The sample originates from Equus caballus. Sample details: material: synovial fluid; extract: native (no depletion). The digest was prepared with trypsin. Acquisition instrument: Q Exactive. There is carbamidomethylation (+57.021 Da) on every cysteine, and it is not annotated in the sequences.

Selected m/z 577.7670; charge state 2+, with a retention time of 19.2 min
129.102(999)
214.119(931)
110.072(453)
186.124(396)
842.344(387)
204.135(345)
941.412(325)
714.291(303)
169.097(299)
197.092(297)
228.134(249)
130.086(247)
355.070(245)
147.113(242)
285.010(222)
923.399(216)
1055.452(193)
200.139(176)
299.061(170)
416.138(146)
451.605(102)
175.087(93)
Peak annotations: 147.113 = y1 +K; 204.135 = y2 +G; 714.291 = y7; 842.344 = y8 +Q; 941.412 = y9 +V; 1055.452 = y10 +N; 214.119 = b2 +VN; 129.102 = y1-H2O; 130.086 = y1-NH3; 923.399 = y9-H2O; 197.092 = b2-NH3; 186.124 = a2; 200.139 = internal-VQ-CO; 228.134 = internal-VQ
Best match: VNVQAGACEGK plus a sodium ion in place of a proton (+21.982 Da), site not determined
Match probability: 0.90
Source protein: C4a anaphylatoxin (LOC100059239, A0A9L0R7H5)
Species: Equus caballus
Observed mass: 1153.519 Da